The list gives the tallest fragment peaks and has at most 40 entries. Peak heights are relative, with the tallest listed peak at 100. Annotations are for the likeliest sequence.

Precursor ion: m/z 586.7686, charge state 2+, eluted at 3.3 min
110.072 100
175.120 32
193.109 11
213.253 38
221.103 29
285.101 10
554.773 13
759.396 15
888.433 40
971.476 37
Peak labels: 175.120 y(1) | 759.396 y(6) | 888.433 y(7) | 285.101 b(2) | 971.476 y(8)-CH4SO | 221.103 b(2)-CH4SO | 554.773 precursor-CH4SO²⁺ | 110.072 immonium H
Proposed peptides:
* HM[Oxidation]EAC[Carbamidomethyl]PQKR [90%]
Modifications: oxidation on M2 and carbamidomethylation on C5
Formula: C46H77N17O15S2
Cleavages seen: 3 of 8
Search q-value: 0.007

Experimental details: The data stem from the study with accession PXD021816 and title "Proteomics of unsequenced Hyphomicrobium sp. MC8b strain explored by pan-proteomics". Taxonomy: Hyphomicrobium sp. MC8b. Sample conditions: strain: MC8b; material: cells; medium: mineral minimal medium; time: exponential phase; genome: PRJEB40967. The digest was prepared with trypsin. MS instrument: Q Exactive HF.